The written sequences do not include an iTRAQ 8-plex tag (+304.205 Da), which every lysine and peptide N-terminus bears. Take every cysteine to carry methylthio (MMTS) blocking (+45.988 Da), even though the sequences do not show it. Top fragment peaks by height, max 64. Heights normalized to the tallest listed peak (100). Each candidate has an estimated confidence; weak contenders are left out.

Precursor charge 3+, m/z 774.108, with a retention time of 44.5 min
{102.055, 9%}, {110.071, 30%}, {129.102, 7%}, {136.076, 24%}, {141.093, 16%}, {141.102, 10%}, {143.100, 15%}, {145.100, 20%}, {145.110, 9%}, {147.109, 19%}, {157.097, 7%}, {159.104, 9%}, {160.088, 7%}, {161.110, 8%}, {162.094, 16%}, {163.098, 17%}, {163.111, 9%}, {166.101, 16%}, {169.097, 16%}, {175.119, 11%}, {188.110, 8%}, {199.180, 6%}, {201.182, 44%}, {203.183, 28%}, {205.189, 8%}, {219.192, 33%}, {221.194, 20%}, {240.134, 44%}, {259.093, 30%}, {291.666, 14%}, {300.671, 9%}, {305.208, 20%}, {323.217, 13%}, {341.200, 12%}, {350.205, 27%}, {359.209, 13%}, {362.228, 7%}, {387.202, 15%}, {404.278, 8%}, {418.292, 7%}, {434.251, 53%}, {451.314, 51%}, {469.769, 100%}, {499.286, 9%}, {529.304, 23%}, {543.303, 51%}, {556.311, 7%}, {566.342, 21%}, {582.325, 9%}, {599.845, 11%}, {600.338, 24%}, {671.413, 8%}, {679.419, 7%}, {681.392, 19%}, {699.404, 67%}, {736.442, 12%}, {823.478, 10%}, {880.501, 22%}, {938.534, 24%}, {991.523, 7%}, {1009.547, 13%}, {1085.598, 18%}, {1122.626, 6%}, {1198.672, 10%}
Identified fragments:
* 469.77 = b7++
* 699.40 = b4+
* 434.25 = b6++
* 451.31 = y1+
* 543.30 = b8++
* 240.13 = internal PAA
* 110.07 = H immonium
* 350.21 = b4++
* 600.34 = b3+
* 938.53 = b7+
* 880.50 = y6+
* 566.34 = y2+
* 305.21 = cleaved tag
* 681.39 = b4-H2O+
* 1085.60 = b8+
* 169.10 = internal PA
* 387.20 = internal PAAF
* 291.67 = b3-H2O++
* 1009.55 = y7+
* 341.20 = b4-H2O++
* 736.44 = y4+
* 599.85 = b9++
* 141.10 = internal PA-CO
* 1198.67 = b9+
* 823.48 = y5+
* 300.67 = b3++
* 499.29 = b2+
* 582.33 = b3-H2O+
* 102.06 = E immonium
* 671.41 = a4+
* 991.52 = y7-H2O+
* 679.42 = y3+
* 362.23 = b1+
* 1122.63 = y8+
Proposed sequence: GHTVPAAFLIEGSGLDK (99%)
Modifications: only the fixed ones
Monoisotopic mass: 2319.3048 Da
Matched intensity: 63%
Backbone bonds with an ion: 15 of 16
Taxon: Trichinella pseudospiralis

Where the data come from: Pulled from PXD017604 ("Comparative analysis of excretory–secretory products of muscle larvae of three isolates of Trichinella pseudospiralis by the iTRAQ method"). Origin (species): Trichinella pseudospiralis. Conditions of this sample: material: excretory-secretory products of muscle larvae; time: muscle larva stage; isolates mixed: USA, Australia, Russia (2 channels each). Enzyme: trypsin. Instrument: Q Exactive.